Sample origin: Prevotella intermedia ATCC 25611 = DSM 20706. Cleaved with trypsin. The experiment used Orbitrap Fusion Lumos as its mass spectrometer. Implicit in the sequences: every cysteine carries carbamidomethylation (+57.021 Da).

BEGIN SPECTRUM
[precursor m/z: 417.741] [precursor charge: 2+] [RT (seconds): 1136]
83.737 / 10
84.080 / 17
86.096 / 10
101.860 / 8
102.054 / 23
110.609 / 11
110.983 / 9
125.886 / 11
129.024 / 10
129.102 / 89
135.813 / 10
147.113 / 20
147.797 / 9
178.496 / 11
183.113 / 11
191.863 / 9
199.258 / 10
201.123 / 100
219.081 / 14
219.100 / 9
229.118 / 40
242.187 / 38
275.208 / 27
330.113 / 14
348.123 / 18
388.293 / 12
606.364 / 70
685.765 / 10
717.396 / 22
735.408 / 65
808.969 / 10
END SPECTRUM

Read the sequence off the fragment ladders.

Precursor m/z 417.741 at 2+ works out to 833.467 Da neutral mass.

From a start of water plus a proton (19.018), the y ions read from the C-terminal end:
y1 147.113: +128.095 = K
y2 275.208: +128.095 = K
y3 388.293: +113.085 = L/I
y5 606.364: +218.071 = possibly A + M(+15.99), or M + S
y6 735.408: +129.044 = E
Step from the final y ion to the whole peptide (MH+): 99.07 = V

What the steps support is VE<gap 218.071>LKK; they leave the rest open. L = Leu or Ile.

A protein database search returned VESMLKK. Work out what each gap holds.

Gap 218.071 -> SM (218.073)
Peptide mass: 833.468 Da (calculated).

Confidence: almost certain
Assignments:
ion	m/z
imm. K-NH3	84.080
imm. L/I	86.096
imm. E	102.054
y(1)-H2O	129.102
y(1)	147.113
a(2)	201.123
int(SM)	219.081
b(2)	229.118
int(LK)	242.187
y(2)	275.208
int(ESM-H2O)	330.113
int(ESM)	348.123
y(3)	388.293
y(5)	606.364
y(6)-H2O	717.396
y(6)	735.408